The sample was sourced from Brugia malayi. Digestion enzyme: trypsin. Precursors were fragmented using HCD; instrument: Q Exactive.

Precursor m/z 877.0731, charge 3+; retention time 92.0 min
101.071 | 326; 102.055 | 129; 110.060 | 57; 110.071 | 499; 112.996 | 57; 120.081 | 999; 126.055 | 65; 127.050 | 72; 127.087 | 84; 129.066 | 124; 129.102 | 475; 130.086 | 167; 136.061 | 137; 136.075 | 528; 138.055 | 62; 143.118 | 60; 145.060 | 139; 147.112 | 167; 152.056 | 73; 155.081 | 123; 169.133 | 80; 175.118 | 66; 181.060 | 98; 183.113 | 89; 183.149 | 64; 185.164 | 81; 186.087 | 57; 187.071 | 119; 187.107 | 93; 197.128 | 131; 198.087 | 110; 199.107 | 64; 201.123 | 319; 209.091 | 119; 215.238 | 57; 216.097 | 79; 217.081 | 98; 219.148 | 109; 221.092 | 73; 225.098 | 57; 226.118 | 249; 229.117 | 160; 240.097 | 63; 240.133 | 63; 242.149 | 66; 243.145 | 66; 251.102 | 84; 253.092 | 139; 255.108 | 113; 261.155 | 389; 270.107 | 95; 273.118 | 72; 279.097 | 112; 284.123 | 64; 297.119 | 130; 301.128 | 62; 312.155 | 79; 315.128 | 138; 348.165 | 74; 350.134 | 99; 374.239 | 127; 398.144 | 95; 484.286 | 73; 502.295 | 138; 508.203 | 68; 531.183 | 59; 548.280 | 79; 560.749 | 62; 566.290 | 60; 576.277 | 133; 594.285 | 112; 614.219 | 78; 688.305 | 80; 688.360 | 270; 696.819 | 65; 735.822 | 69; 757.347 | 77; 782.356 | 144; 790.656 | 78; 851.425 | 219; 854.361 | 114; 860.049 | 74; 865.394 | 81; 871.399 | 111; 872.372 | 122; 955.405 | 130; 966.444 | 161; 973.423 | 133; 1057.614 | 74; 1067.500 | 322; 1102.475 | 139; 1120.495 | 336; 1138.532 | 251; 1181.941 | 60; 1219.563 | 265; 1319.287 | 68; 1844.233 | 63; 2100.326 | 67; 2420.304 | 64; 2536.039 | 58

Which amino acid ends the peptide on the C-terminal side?
The residue is lysine (K).

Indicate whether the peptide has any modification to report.
No reportable modification.

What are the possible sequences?
EVLDHYDTFVGSQATDYGEQLNK (firm)

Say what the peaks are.
147.11 [y1+], 261.16 [y2+], 374.24 [y3+], 502.30 [y4+], 688.36 [y6+], 851.43 [y7+], 966.44 [y8+], 1067.50 [y9+], 1138.53 [y10+], 229.12 [b2+], 594.29 [b5+], 757.35 [b6+], 872.37 [b7+], 973.42 [b8+], 1120.50 [b9+], 560.75 [b9++], 1219.56 [b10+], 129.10 [y1-H2O+], 130.09 [y1-NH3+], 243.15 [y2-H2O+], 484.29 [y4-H2O+], 696.82 [y13-H2O++], 576.28 [b5-H2O+], 854.36 [b7-H2O+], 955.41 [b8-H2O+], 1102.48 [b9-H2O+], 102.06 [a1+], 201.12 [a2+], 566.29 [a5+], 871.40 [prec-NH3+++], 127.05 [internal GS-H2O], 145.06 [internal GS], 187.07 [internal GE], 198.09 [internal SQ-H2O], 216.10 [internal SQ], 217.08 [internal DT], 221.09 [internal YG], 225.10 [internal DH-CO], 242.15 [internal QL], 251.10 [internal YD-CO], 253.09 [internal DH], 255.11 [internal GSQ-H2O], 273.12 [internal GSQ], 279.10 [internal YD], 297.12 [internal GEQ-H2O], 301.13 [internal HY], 315.13 [internal GEQ], 350.13 [internal YGE], 531.18 [internal DHYD], 101.07 [imm. Q], 110.07 [imm. H], 120.08 [imm. F], 136.08 [imm. Y]

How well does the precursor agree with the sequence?
Referenced to the computed m/z of 877.0733, the error is -0.2 ppm.